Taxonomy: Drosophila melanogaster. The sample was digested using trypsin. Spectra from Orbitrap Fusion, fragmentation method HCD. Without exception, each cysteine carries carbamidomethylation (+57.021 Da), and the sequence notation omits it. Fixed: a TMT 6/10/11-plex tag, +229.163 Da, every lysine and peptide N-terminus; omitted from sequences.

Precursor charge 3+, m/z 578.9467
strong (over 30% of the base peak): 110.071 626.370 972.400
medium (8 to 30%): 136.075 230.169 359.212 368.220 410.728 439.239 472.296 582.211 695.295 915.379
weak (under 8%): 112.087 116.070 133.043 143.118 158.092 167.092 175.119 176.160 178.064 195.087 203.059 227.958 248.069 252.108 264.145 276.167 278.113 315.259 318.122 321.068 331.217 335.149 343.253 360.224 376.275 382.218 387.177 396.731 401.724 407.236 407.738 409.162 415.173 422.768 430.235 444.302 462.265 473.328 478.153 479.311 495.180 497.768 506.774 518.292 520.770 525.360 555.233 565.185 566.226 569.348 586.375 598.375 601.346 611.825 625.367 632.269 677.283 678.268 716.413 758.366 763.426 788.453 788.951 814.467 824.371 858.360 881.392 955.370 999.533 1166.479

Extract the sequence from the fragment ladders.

The neutral mass of the precursor (m/z 578.9467, 3+) is 1733.818 Da.

y series, C-terminal end first, starting from the mass of water plus a proton (19.018):
y1 175.119: +156.101 = R
y2 335.149: +160.030 = C(+57.02)
y3 495.180: +160.031 = C(+57.02)
y4 582.211: +87.031 = S
y5 695.295: +113.084 = L/I
y6 858.360: +163.065 = Y
y7 915.379: +57.019 = G
y8 972.400: +57.021 = G
y10 1166.479: +194.079 = a gap (could be G + H, in either order)
From: last y ion; to: whole peptide (MH+); difference: 568.35 = an unread stretch

From a start of one proton (1.007), the b ions read from the N-terminal end:
b1 359.212: +358.205 = E with the terminal +229.16
b2 472.296: +113.084 = L/I
b3 569.348: +97.052 = P
b4 626.370: +57.022 = G
b5 763.426: +137.056 = H

The matching sequence is ELPGHGGYLSCCR, which has a calculated mass of 1733.818 Da. Telling L from I takes more than these masses.

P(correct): 0.99
Fragment matches: 110.071 H immonium; 112.087 R-NH3 immonium; 133.043 C(cam) immonium; 136.075 Y immonium; 158.092 y1-NH3; 167.092 int GH-CO; 175.119 y1; 195.087 int GH; 230.169 intact tag; 248.069 int SC; 252.108 int GHG; 278.113 int GGY; 318.122 y2-NH3; 321.068 int CC; 331.217 a1; 335.149 y2; 359.212 b1; 382.218 b5++; 401.724 b6-H2O++; 410.728 b6++; 415.173 int HGGY; 430.235 b7-H2O++; 439.239 b7++; 444.302 a2; 472.296 b2; 478.153 y3-NH3; 495.180 y3; 520.770 b8++; 555.233 y9++; 565.185 y4-NH3; 569.348 b3; 582.211 y4; 598.375 a4; 611.825 b10-H2O++; 626.370 b4; 632.269 y11++; 677.283 y5-H2O; 678.268 y5-NH3; 695.295 y5; 763.426 b5; 858.360 y6; 915.379 y7; 955.370 y8-NH3; 972.400 y8; 1166.479 y10